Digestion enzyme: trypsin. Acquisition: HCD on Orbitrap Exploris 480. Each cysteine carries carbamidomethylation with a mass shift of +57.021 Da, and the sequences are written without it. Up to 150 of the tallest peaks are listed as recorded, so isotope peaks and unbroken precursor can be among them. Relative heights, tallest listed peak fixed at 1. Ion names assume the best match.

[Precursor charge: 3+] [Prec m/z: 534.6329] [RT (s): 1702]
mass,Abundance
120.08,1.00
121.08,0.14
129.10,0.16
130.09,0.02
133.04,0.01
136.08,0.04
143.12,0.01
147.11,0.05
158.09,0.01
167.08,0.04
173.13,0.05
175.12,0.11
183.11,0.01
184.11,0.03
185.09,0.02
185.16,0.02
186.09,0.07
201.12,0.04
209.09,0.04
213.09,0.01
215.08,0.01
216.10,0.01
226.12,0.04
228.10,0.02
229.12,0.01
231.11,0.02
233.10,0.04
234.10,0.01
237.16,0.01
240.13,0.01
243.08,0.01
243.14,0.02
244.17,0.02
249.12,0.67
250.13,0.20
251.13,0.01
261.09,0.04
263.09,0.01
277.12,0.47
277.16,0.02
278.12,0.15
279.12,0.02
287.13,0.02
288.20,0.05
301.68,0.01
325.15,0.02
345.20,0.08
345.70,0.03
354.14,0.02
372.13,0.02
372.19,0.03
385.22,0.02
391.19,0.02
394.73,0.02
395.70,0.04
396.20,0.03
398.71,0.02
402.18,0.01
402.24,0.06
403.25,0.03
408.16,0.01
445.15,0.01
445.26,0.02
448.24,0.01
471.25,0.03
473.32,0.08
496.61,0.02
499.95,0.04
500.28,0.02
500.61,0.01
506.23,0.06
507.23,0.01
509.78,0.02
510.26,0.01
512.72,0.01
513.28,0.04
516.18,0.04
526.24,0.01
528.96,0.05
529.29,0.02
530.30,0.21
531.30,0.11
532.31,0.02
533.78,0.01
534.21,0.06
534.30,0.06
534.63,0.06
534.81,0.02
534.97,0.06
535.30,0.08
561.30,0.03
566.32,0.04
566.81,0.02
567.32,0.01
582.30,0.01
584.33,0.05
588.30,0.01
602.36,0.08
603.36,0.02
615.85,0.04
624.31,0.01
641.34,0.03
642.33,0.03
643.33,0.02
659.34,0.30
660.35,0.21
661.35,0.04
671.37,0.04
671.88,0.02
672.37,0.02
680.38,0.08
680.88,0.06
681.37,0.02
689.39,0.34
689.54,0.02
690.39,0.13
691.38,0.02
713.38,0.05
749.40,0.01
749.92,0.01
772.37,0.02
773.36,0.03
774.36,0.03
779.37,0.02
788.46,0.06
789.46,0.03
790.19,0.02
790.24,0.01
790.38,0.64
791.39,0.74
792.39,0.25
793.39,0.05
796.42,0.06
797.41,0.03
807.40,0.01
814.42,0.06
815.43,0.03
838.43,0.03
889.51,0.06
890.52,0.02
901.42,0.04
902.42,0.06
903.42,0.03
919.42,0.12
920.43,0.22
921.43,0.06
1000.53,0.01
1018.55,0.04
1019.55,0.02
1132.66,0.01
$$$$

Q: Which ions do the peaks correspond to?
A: y1 at 147.11, y4 at 473.32, y4++ at 237.16, y5 at 602.36, y5++ at 301.68, y6 at 689.39, y6++ at 345.20, y7 at 788.46, y7++ at 394.73, y8 at 889.51, y8++ at 445.26, y9 at 1018.55, y9++ at 509.78, y10++ at 566.32, y11++ at 615.85, y12++ at 680.38, y13+++ at 496.61, b2 at 243.14, b3 at 372.19, b4 at 471.25, b5 at 584.33, b6 at 713.38, b7 at 814.42, b9 at 1000.53, y1-H2O at 129.10, y1-NH3 at 130.09, y6-H2O at 671.37, b2-NH3 at 226.12, b7-H2O at 796.42, b7-H2O++ at 398.71, b8-H2O++ at 448.24, b12-H2O++ at 641.34, p-NH3+++ at 528.96, p+++ at 534.63, y6++ isotope at 345.70, p-NH3+++ isotope at 529.29, p+++ isotope at 534.97, p+++ 2nd isotope at 535.30, y5 isotope at 603.36, y6-H2O isotope at 672.37, y12++ isotope at 680.88, y12++ 2nd isotope at 681.37, y6 isotope at 690.39, y7 isotope at 789.46, b7 isotope at 815.43, y9 isotope at 1019.55

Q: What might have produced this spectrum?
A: NKEVLETVSEGLRK
Certainty: 99%
Also possible: n/a